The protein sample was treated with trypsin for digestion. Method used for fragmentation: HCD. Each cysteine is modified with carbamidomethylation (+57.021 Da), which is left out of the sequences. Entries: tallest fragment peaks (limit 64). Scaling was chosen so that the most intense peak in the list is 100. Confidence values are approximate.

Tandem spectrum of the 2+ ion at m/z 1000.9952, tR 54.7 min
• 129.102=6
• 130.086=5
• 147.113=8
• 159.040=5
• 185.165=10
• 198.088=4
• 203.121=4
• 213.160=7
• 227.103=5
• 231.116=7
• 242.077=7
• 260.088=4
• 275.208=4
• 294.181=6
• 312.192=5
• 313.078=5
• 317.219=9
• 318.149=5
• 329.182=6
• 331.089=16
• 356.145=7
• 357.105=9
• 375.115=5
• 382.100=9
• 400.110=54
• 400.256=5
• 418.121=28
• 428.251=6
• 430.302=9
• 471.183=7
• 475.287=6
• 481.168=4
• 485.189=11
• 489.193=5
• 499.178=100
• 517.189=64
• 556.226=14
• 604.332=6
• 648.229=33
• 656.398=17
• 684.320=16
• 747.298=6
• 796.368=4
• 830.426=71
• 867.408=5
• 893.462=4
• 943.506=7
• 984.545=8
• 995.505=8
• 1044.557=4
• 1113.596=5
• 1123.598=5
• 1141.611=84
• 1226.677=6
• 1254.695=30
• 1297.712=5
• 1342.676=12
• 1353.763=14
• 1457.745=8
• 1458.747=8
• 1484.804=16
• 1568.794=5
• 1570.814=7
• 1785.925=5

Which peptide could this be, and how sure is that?
- [Carbamyl]-DGDSVMVLPTIPEEEAKK (99%)

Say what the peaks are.
129.102 y1-18 | 130.086 y1-17 | 147.113 y1 | 159.040 b1 | 185.165 int VL-28 | 203.121 int VM-28 | 213.160 int VL | 227.103 int PE | 231.116 int VM | 242.077 int GDS-18 | 260.088 int GDS | 275.208 y2 | 294.181 int LPT-18 | 312.192 int LPT | 313.078 b3-18 | 318.149 int SVM | 329.182 int EAK | 331.089 b3 | 356.145 int PEE | 400.110 b4-18 | 418.121 b4 | 475.287 y4 | 485.189 int PEEE | 489.193 a5 | 499.178 b5-18 | 517.189 b5 | 556.226 int PEEEA | 604.332 y5 | 648.229 b6 | 684.320 int PEEEAK | 747.298 b7 | 830.426 y7 | 893.462 y16(2+) | 943.506 y8 | 1044.557 y9 | 1123.598 y10-18 | 1141.611 y10 | 1254.695 y11 | 1353.763 y12 | 1484.804 y13 | 1785.925 y16

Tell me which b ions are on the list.
b1, b3, b4, b5, b6 and b7.

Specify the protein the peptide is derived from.
Peroxiredoxin-6 (PRDX6, P30041), residues 183 to 200.

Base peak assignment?
It is b5-18 at m/z 499.178: the first 5 residues (DGDSV), charge 1+ after loss of water.

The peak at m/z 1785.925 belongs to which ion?
That's y16 at m/z 1785.925, in other words the last 16 residues (DSVMVLPTIPEEEAKK), charge 1+.